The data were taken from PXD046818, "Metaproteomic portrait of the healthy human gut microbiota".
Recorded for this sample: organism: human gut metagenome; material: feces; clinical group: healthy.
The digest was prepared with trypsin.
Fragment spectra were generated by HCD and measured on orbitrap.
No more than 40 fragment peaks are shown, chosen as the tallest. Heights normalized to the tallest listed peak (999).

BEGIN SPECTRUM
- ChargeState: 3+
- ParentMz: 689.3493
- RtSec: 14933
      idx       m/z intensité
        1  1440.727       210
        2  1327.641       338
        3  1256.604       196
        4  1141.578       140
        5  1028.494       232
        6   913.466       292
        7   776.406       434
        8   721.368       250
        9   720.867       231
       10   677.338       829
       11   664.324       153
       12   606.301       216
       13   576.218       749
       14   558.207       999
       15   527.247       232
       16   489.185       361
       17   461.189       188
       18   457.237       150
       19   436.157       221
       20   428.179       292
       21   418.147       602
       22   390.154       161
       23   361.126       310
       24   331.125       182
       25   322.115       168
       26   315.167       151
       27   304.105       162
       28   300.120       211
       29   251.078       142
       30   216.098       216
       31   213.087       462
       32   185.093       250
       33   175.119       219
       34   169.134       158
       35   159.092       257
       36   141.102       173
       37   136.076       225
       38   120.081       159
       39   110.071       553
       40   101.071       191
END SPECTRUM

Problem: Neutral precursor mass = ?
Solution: 2065.026 Da, where the mass equals 3 times (m/z − 1.00728).

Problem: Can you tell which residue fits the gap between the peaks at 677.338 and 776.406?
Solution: The gap equals 99.068 and corresponds to valine (V), which has a residue mass of 99.068.

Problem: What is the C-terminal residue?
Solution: That is arginine (R).

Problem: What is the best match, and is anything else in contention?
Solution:
#1 VPDSQVLADLDHVASWASR - 99%

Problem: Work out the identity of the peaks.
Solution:
| m/z | ion |
|---|---|
| 175.119 | y1 |
| 606.301 | y5 |
| 677.338 | y6 |
| 776.406 | y7 |
| 913.466 | y8 |
| 457.237 | y8^2 |
| 1028.494 | y9 |
| 1141.578 | y10 |
| 1256.604 | y11 |
| 1327.641 | y12 |
| 664.324 | y12^2 |
| 1440.727 | y13 |
| 720.867 | y13^2 |
| 527.247 | b5 |
| 169.134 | a2 |
| 185.093 | internal PD-CO |
| 213.087 | internal PD |
| 216.098 | internal SQ |
| 300.120 | internal PDS |
| 315.167 | internal SQV |
| 331.125 | internal DSQ |
| 428.179 | internal PDSQ |
| 101.071 | Imm-Q |
| 110.071 | Imm-H |
| 159.092 | Imm-W |
| 721.368 | y13^2 isotope |

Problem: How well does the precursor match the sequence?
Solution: theoretical_mz=689.3482; error=+1.5 ppm.